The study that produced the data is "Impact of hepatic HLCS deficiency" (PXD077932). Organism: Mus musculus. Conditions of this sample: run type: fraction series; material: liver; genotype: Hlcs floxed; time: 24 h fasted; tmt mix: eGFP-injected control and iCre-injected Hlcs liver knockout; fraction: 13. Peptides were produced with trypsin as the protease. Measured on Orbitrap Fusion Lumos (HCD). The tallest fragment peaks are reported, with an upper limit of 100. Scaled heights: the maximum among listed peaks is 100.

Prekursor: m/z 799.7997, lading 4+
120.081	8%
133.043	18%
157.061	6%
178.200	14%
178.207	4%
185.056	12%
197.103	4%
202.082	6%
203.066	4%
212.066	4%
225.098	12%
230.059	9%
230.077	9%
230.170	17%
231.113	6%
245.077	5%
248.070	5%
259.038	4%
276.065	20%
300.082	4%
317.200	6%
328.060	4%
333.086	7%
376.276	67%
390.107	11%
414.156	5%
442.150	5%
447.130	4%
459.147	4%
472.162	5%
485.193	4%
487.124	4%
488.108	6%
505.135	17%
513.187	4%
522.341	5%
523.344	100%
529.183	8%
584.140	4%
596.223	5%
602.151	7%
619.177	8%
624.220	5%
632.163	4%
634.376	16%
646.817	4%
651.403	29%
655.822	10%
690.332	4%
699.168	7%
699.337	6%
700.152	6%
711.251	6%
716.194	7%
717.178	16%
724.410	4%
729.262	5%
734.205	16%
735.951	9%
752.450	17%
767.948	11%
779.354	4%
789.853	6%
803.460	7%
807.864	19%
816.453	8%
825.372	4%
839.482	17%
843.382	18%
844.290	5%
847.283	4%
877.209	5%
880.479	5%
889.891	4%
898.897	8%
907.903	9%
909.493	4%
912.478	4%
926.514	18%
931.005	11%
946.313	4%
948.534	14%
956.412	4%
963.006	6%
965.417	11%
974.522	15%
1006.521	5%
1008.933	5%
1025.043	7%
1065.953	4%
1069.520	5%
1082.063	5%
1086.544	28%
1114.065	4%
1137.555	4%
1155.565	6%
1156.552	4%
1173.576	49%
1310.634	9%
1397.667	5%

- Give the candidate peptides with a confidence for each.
  C(+57.02)DNDNDC(+57.02)GDNSDEAGC(+57.02)SHSC(+57.02)SSTQFK(+229.16)
ID confidence: confident, 99%

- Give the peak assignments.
  376.276 y1
523.344 y2
651.403 y3
752.450 y4
839.482 y5
926.514 y6
1086.544 y7
1173.576 y8
1310.634 y9
655.822 y9²⁺
1397.667 y10
699.337 y10²⁺
779.354 y11²⁺
807.864 y12²⁺
843.382 y13²⁺
907.903 y14²⁺
965.417 y15²⁺
1008.933 y16²⁺
1065.953 y17²⁺
276.065 b2
390.107 b3
505.135 b4
619.177 b5
734.205 b6
634.376 y3-NH3
909.493 y6-NH3
1069.520 y7-NH3
1155.565 y8-H2O
1156.552 y8-NH3
646.817 y9-H2O²⁺
690.332 y10-H2O²⁺
898.897 y14-H2O²⁺
956.412 y15-H2O²⁺
487.124 b4-H2O
488.108 b4-NH3
602.151 b5-NH3
716.194 b6-H2O
717.178 b6-NH3
877.209 b7-NH3
133.043 a1
248.070 a2
185.056 int(SD-H2O)
197.103 int(SH-CO)
202.082 int(NS)
203.066 int(SD)
225.098 int(SH)
230.077 int(DN)
245.077 int(DE)
333.086 int(DC(+57.02)G)
442.150 int(GC(+57.02)SH)
447.130 int(NDC(+57.02)G)
459.147 int(DNDN)
472.162 int(C(+57.02)SHS)
120.081 F immonium
230.170 cleaved tag

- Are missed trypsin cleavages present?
  Zero missed sites.

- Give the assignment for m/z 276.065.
  The peak at m/z 276.065 is b2: the first 2 residues (CD), charge 1+.

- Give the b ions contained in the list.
  b2, b3, b4, b5 and b6.